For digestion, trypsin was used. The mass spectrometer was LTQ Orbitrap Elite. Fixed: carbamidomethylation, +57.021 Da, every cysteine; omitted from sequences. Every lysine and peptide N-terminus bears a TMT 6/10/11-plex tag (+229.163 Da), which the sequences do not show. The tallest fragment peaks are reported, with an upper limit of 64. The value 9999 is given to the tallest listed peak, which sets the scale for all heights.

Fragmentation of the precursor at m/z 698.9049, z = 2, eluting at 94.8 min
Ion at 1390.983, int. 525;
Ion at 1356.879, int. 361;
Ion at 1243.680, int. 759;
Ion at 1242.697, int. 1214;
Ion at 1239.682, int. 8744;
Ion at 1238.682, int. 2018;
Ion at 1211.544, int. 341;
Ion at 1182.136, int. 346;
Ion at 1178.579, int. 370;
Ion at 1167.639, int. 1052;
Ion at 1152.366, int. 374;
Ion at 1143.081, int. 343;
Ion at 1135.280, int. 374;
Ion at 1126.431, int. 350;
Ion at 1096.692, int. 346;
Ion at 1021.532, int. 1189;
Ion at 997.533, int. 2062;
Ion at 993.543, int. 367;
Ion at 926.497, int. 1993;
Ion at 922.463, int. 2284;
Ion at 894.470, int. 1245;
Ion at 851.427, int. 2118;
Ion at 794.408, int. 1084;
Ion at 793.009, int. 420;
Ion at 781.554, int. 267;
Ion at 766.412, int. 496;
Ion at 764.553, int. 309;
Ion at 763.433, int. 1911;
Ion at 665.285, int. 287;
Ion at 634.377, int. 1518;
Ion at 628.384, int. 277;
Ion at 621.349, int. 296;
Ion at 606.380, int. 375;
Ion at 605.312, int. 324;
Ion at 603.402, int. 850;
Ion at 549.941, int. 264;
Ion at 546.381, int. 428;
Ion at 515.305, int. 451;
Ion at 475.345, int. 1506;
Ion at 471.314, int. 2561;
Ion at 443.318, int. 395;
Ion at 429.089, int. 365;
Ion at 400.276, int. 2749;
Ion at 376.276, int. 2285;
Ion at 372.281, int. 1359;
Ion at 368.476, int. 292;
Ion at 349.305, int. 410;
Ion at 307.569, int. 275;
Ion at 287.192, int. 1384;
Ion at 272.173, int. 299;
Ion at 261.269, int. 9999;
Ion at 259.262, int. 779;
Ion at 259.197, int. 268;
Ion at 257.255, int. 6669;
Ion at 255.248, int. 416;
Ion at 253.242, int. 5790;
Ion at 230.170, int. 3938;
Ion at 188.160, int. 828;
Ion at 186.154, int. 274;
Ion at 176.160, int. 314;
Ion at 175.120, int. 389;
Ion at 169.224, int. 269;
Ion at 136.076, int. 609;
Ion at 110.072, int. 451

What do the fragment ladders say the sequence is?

The neutral mass is 1395.795 Da for the 2+ precursor at m/z 698.9049.

In the y series, reading runs from the C-terminus and begins at water plus a proton (19.018):
y1 376.276: +357.258 = K(+229.16)
y2 475.345: +99.069 = V
y3 546.381: +71.036 = A
y4 603.402: +57.021 = G
y5 763.433: +160.031 = C(+57.02)
y6 926.497: +163.064 = Y
y7 997.533: +71.036 = A
From the last y ion up to MH+: 399.27 = a gap that fits A + V, or G + L/I, after taking off the terminal +229.16 (order open)

b ions: N-terminus first, starting mass one proton (1.007):
b1 287.192: +286.185 = G with the terminal +229.16
b2 400.276: +113.084 = L/I
b3 471.314: +71.038 = A
b4 634.377: +163.063 = Y
b5 794.408: +160.031 = C(+57.02)
b6 851.427: +57.019 = G
b7 922.463: +71.036 = A
b8 1021.532: +99.069 = V
(MH+ - H2O) less the final b ion: 357.26 = K(+229.16)

The peptide matched here is GLAYCGAVK; its mass is calculated as 1395.795 Da. The steps do not tell L from I, so the letters chosen there are not shown by the ladders.

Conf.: 99%
Explained peaks: 136.076 -> imm(Y); 230.170 -> cleaved tag; 259.197 -> a1; 287.192 -> b1; 372.281 -> a2; 376.276 -> y1; 400.276 -> b2; 443.318 -> a3; 471.314 -> b3; 475.345 -> y2; 546.381 -> y3; 603.402 -> y4; 606.380 -> a4; 634.377 -> b4; 763.433 -> y5; 766.412 -> a5; 794.408 -> b5; 851.427 -> b6; 894.470 -> a7; 922.463 -> b7; 926.497 -> y6; 993.543 -> a8; 997.533 -> y7; 1021.532 -> b8